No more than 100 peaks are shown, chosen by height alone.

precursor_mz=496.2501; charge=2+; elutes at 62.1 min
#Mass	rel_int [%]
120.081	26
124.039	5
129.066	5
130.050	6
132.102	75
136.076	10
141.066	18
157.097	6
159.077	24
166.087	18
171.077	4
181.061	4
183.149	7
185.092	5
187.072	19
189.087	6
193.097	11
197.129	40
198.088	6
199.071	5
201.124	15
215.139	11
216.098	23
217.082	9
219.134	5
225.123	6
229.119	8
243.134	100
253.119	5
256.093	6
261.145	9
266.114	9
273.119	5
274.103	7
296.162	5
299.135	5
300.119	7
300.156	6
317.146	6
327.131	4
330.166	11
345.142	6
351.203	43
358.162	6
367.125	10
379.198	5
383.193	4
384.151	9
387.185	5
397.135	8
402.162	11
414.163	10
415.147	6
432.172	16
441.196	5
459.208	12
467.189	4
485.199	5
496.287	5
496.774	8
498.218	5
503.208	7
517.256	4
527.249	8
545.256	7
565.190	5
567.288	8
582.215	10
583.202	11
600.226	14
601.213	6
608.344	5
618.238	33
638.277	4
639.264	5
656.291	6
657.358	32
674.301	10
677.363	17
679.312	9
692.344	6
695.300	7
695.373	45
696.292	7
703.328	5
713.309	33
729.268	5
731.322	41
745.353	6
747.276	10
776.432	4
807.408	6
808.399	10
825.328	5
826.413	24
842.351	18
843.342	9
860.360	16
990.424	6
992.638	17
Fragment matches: y1 = 166.09; y6 = 679.31; y7 = 807.41; b2 = 185.09; b6 = 608.34; b7 = 695.37; b8 = 826.41; b3-NH3 = 296.16; b7-H2O = 677.36; b8-H2O = 808.40; a2 = 157.10; imm F = 120.08
Likeliest peptide: SPKPPTSMF, 0.99
Modifications: none | Molecular formula: C45H70N10O13S | Theoretical neutral mass: 990.4845 Da | Matched intensity: 14% | Protein: Transcription factor 12 (TCF12, Q99081) | Observed mass: 990.486 Da

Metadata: The origin of the sample is Homo sapiens. Take into account that no protease digestion was applied to these peptides. Instrument for these spectra: Orbitrap Ascend.